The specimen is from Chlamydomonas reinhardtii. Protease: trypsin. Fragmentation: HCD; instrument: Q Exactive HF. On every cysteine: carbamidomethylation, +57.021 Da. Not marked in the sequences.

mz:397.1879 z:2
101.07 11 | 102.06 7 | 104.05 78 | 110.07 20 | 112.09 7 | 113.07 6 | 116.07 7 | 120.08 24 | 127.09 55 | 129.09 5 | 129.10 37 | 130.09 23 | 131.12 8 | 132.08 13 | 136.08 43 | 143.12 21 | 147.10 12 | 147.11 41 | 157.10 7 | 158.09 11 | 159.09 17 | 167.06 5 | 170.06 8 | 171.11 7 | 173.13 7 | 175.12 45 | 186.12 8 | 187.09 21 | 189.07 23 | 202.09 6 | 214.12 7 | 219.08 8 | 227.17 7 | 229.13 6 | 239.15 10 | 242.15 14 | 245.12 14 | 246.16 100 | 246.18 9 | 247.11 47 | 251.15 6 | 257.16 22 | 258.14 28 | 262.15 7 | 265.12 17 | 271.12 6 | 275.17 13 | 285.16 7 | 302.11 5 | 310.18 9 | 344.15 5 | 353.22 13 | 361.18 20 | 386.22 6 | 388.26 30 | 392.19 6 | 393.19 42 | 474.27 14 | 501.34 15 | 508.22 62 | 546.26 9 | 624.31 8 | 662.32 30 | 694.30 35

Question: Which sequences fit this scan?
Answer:
1. MGMLN(+0.98)AR (confident, 99%)

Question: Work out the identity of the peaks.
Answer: 104.05: imm(M) | 112.09: imm(R-NH3) | 158.09: y1-NH3 | 175.12: y1 | 189.07: b2 | 229.13: y2-NH3 | 246.16: y2 | 344.15: y3-NH3 | 361.18: y3 | 474.27: y4 | 662.32: y6

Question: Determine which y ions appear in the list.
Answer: y1, y2, y3, y4 and y6.